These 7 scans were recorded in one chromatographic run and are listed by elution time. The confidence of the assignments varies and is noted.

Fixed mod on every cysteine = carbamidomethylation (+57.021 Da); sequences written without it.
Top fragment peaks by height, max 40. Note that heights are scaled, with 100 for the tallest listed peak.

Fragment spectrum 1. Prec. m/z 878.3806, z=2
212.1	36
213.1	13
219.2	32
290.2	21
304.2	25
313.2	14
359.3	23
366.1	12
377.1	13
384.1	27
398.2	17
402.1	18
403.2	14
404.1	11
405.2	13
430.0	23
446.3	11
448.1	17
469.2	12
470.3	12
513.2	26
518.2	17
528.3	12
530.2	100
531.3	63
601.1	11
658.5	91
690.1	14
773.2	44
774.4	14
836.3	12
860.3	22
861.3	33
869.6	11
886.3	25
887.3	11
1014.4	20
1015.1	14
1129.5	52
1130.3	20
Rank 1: no peptide assigned

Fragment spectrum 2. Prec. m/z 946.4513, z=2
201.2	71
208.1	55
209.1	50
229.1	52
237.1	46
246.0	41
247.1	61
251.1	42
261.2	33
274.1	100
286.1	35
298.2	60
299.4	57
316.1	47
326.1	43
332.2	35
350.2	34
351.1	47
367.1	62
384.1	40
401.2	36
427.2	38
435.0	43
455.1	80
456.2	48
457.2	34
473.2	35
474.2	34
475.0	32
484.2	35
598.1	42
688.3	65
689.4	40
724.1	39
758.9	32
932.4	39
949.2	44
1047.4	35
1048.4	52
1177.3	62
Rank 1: EVSWLTEDEDSAELIR
Probability: 90%
Other candidates: -
Elemental formula: C81H126N20O32
Protein: Polyketide synthase PksJ (pksJ, P40806)
Explained peaks: 201.2 a2, 229.1 b2, 298.2 b3-H2O, 316.1 b3, 401.2 y3, 484.2 b4-H2O, 688.3 y6, 932.4 y8, 1047.4 y9

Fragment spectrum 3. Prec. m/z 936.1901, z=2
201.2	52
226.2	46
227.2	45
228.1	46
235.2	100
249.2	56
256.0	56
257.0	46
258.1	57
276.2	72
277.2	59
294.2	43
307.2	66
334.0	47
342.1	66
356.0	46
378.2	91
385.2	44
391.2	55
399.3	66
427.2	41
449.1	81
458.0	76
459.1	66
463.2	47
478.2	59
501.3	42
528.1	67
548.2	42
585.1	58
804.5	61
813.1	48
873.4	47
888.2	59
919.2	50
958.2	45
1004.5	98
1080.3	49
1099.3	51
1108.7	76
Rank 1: unknown

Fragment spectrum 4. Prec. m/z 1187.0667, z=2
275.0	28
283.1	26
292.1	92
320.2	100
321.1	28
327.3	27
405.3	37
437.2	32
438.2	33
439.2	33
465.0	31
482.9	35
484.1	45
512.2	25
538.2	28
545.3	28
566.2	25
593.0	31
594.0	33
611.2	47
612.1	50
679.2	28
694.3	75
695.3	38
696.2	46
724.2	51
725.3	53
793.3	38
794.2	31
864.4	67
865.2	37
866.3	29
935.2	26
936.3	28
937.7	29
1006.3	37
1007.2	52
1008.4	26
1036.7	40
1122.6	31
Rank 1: unidentified

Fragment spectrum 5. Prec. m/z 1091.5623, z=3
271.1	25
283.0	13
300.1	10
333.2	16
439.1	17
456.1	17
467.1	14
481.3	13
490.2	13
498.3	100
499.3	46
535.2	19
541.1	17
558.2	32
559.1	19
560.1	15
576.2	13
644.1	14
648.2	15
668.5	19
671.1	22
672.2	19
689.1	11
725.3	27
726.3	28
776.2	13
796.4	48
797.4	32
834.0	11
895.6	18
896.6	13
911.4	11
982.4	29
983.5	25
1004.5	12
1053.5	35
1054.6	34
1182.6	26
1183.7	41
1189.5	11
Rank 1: unidentified

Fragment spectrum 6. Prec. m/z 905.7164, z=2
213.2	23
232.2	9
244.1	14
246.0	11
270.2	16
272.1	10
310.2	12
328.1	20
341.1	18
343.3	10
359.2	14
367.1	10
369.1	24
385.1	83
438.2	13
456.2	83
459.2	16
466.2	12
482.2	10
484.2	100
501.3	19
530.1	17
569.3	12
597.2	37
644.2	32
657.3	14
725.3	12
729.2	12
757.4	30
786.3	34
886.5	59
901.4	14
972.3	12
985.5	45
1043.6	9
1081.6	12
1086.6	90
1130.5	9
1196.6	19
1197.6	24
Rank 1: no reliable match

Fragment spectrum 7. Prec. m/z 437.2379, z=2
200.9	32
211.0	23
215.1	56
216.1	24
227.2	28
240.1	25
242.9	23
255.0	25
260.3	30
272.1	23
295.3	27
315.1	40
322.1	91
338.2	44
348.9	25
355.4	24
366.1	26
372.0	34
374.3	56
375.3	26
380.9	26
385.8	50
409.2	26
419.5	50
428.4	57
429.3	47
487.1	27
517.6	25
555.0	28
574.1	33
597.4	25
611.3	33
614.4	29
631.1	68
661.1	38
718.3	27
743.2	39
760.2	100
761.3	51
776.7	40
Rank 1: no reliable match

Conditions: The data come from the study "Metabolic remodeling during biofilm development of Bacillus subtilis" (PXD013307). The analysed material came from Bacillus subtilis subsp. subtilis NCIB 3610 = ATCC 6051 = DSM 10. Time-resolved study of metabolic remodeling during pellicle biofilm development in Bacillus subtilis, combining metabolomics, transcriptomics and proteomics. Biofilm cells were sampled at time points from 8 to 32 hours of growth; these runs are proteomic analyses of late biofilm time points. The sample was digested using trypsin. The spectra were recorded with HCD fragmentation. Fragment masses are of low resolution, good to about 0.5 m/z.